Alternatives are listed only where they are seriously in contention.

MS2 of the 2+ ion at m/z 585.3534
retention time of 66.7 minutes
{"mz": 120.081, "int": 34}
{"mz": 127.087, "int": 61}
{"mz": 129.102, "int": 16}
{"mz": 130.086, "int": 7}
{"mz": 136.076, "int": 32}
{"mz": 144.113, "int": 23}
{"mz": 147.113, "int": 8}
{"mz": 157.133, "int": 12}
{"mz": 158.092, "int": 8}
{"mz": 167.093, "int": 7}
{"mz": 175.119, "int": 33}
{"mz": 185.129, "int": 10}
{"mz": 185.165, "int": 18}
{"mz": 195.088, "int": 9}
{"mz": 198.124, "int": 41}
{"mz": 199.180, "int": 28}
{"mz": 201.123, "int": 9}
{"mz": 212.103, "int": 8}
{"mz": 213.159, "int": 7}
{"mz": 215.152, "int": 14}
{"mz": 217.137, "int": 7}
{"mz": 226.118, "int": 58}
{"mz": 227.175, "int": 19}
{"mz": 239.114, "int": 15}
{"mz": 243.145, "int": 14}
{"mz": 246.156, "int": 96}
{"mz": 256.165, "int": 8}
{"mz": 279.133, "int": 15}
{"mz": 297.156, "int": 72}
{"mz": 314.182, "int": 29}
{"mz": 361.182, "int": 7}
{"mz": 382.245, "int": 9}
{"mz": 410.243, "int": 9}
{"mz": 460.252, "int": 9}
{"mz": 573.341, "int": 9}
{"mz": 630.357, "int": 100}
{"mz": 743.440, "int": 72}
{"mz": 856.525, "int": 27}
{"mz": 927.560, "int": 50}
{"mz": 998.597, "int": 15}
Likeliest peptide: K(carb)AALLGLVDAR, 0.80; alternatively (carb)-KAALLGLVDAR, 0.10
The fragments leave the site open.
From protein: Ran-binding protein 1 (PTSG_03188, F2U4H0)
Measured neutral mass: 1168.692 Da
Annotation (top candidate): 175.119 y1; 246.156 y2; 361.182 y3; 460.252 y4; 573.341 y5; 630.357 y6; 743.440 y7; 856.525 y8; 927.560 y9; 998.597 y10; 243.145 b2; 314.182 b3; 158.092 y1-NH3; 226.118 b2-NH3; 297.156 b3-NH3; 410.243 b4-NH3; 144.113 a1; 215.152 a2; 157.133 AL-CO internal; 185.129 AL internal; 185.165 LV-CO internal; 199.180 LL-CO internal; 213.159 LV internal; 227.175 LL internal; 256.165 AAL internal

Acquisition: Proteins were proteolysed with trypsin.